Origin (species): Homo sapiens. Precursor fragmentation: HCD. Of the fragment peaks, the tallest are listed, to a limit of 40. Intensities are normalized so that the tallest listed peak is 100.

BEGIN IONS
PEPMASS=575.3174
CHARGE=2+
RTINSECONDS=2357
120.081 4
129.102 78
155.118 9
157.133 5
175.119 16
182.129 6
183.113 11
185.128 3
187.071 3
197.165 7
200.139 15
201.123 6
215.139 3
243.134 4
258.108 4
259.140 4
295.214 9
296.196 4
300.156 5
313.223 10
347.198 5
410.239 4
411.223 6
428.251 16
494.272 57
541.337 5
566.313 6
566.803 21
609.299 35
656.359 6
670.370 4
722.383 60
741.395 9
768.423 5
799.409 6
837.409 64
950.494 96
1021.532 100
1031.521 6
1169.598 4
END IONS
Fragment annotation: 175.119 [y1 +R], 494.272 [y4 +FAT], 609.299 [y5 +D], 722.383 [y6 +I], 837.409 [y7 +D], 950.494 [y8 +L], 1021.532 [y9 +A], 200.139 [b2 +KA], 313.223 [b3 +L], 428.251 [b4 +D], 541.337 [b5 +I], 656.359 [b6 +D], 259.140 [y2-NH3], 182.129 [b2-H2O], 183.113 [b2-NH3], 295.214 [b3-H2O], 296.196 [b3-NH3], 410.239 [b4-H2O], 411.223 [b4-NH3], 566.313 [precursor-H2O^2], 566.803 [precursor-NH3^2], 157.133 [int. AL-CO], 185.128 [int. AL], 300.156 [int. ALD], 120.081 [immonium F]
Ranked matches:
  KALDIDFATR, firm
PTMs: none
Molecular formula: C51H84N14O16
Monoisotopic mass: 1148.6190 Da
Intensity explained: 79%
Cleavages seen: 7 of 9
Organism: Homo sapiens
Order taken from the database: F7-T9